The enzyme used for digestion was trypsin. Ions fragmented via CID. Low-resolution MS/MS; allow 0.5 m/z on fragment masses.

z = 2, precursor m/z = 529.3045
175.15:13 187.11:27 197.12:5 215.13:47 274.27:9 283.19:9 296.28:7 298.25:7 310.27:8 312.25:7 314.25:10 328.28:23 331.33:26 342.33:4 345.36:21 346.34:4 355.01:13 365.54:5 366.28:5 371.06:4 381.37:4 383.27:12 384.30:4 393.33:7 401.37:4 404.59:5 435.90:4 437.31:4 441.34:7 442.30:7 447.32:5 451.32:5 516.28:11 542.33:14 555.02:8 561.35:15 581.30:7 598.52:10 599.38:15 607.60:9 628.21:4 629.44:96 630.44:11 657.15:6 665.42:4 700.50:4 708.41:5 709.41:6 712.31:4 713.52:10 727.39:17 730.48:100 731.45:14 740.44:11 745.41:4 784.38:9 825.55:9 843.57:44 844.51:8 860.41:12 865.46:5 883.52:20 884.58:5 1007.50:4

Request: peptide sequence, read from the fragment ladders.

Neutral precursor mass: 1056.594 Da, from m/z 529.3045 at charge 2+.

y series, C-terminal residue first, counted from water plus a proton (19.018):
y1 175.15: +156.13 = R
y2 274.27: +99.12 = V
y3 331.33: +57.06 = G
y5 516.28: +184.95 = maybe A + N, or G + K/Q; order not shown
y6 629.44: +113.16 = L/I
y7 730.48: +101.04 = T
y8 843.57: +113.09 = L/I
Delta (MH+ - last y): 214.03 = maybe D + V, or L/I + T; order not shown

Starting from a proton (1.007), the b series reads from the N-terminus:
b2 215.13: +214.12 = maybe D + V, or L/I + T; order not shown
b3 328.28: +113.15 = L/I
b5 542.33: +214.05 = maybe D + V, or L/I + T; order not shown
b6 599.38: +57.05 = G
b7 727.39: +128.01 = K/Q
b8 784.38: +56.99 = G
b9 883.52: +99.14 = V
Delta mass, final b ion to full peptide (MH+ minus water): 156.07 = R

Result: [214.12 Da]LTLG(K/Q)GVR, incomplete where a mass is shown. Mass does not tell L from I, so L stands for either.

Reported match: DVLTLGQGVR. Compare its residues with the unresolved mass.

- DV: calculated 214.095, observed 214.12
Calculated mass 1056.593 Da; observed 1056.594 Da.

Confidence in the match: near certain
Ion assignments:
y1 175.15
y2 274.27
y3 331.33
y5 516.28
y6 629.44
y7 730.48
y8 843.57
b2 215.13
b3 328.28
b5 542.33
b6 599.38
b7 727.39
b8 784.38
b9 883.52
y3-NH3 314.25
y4-H2O 441.34
y4-NH3 442.30
y7-NH3 713.52
y8-H2O 825.55
b2-H2O 197.12
b3-H2O 310.27
b6-H2O 581.30
b7-H2O 709.41
b9-H2O 865.46
a2 187.11
a4 401.37
y6 isotope 630.44
y7 isotope 731.45
y8 isotope 844.51
b9 isotope 884.58